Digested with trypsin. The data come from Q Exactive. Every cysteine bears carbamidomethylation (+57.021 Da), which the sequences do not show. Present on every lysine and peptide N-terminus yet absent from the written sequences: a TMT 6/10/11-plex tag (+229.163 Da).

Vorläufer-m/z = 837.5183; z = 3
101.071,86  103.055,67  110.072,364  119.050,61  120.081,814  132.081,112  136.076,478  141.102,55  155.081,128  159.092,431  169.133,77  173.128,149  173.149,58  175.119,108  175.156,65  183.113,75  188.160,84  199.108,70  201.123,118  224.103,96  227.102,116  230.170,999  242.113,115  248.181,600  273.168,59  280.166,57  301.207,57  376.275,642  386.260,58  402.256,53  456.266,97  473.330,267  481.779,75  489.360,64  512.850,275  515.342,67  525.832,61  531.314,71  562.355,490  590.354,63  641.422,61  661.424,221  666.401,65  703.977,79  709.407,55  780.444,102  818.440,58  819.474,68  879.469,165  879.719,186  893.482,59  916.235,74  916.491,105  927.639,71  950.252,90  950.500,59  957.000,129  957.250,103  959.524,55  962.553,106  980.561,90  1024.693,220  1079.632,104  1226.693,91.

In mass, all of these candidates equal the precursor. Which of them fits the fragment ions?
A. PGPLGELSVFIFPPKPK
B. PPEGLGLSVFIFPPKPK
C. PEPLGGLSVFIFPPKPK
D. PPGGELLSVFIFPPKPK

Choice C (PEPLGGLSVFIFPPKPK). The b and y ions that match come to 9 for A, 9 for B, 11 for C and 9 for D.

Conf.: almost certain, 99%
Marked peaks:
* 120.081 = F immonium
* 230.170 = whole tag
* 376.275 = y(1)
* 456.266 = b(2)
* 473.330 = y(2)
* 512.850 = y(5) 2+
* 666.401 = b(4)
* 780.444 = b(6)
* 927.639 = y(4)
* 962.553 = b(8)-H2O
* 980.561 = b(8)
* 1024.693 = y(5)
* 1079.632 = b(9)
* 1226.693 = b(10)